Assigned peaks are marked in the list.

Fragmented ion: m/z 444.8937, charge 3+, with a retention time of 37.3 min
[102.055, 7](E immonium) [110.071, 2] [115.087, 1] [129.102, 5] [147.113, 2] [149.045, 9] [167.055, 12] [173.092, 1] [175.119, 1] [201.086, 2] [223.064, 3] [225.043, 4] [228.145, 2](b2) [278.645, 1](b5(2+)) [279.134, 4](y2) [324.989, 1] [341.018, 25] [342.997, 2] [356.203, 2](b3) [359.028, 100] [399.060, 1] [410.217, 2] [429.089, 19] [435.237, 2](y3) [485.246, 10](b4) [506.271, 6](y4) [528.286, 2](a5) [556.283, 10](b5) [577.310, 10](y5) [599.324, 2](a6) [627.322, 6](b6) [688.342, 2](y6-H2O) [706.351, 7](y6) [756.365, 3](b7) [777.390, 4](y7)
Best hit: RAQEAAEAARPY
Confidence: 99%
Formula: C56H89N19O19; Precursor error: +0.8 ppm; Matched intensity: 29%; Bonds covered: 9 of 11; Neutral mass: 1331.659 Da; Order not fixed by the main ion series: R1-A2, P11-Y12

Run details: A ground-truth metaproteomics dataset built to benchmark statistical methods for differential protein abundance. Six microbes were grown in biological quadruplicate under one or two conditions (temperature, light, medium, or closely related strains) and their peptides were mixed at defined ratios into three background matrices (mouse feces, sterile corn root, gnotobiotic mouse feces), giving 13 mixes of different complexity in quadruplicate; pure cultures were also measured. Digestion enzyme: trypsin. Fragmentation by HCD; spectra measured on Orbitrap Exploris 480.